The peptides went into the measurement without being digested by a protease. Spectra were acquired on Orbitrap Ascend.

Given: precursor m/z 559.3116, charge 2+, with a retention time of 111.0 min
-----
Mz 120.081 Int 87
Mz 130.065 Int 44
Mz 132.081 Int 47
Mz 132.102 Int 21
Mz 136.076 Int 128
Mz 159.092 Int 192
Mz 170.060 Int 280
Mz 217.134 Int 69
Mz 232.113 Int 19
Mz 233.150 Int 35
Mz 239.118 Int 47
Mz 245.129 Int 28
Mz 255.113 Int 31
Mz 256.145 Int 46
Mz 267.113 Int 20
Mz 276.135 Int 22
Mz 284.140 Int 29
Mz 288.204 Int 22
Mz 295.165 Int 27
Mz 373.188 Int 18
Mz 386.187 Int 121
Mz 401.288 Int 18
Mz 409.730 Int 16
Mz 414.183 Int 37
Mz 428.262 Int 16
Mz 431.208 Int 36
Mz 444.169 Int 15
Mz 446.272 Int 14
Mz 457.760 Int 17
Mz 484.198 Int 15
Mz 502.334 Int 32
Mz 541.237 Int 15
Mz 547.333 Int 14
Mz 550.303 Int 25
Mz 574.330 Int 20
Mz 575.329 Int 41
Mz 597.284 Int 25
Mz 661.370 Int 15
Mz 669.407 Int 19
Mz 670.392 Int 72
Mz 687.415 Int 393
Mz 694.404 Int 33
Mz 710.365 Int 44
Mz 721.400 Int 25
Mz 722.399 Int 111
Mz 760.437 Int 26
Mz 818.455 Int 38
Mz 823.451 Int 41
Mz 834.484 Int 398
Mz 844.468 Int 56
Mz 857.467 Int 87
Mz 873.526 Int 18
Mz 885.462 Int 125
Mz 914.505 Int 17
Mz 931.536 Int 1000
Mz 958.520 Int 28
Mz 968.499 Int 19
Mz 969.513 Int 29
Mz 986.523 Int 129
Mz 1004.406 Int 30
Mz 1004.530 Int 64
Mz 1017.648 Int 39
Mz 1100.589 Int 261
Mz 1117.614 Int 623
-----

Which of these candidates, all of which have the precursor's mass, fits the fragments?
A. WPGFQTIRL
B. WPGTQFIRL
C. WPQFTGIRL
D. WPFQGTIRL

D, peptide WPFQGTIRL.

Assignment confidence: 0.99
Ion assignments:
y8: 931.536
precursor: 1117.614
y7: 834.484
y6: 687.415
imm. W: 159.092
b8: 986.523
imm. F: 120.081
y6-NH3: 670.392
internal-PF-CO: 217.134
a2: 256.145
b3: 431.208
y4: 502.334
b2: 284.140
a8: 958.520
internal-PF: 245.129
precursor-H2O 2+: 550.303
y2: 288.204
internal-FQ: 276.135
y1: 132.102
y6-H2O: 669.407
internal-PFQ: 373.188
y3: 401.288
y8-NH3 2+: 457.760
y8-NH3: 914.505
Looks chimeric with: RTIGFFYTL, charge 2, m/z 559.31; its peaks: y2 233.150, b4 428.262, b5 575.329, b6 722.399, b7 885.462